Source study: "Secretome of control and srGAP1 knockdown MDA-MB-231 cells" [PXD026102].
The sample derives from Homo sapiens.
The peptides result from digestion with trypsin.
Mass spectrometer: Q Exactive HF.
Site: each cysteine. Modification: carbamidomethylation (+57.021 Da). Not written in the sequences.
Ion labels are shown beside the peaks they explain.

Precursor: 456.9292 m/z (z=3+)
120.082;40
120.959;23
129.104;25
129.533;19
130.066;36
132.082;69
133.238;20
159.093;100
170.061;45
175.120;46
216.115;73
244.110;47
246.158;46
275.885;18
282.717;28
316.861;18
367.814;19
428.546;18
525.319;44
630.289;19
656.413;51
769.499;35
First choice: none found
Precursor neutral mass: 1367.766 Da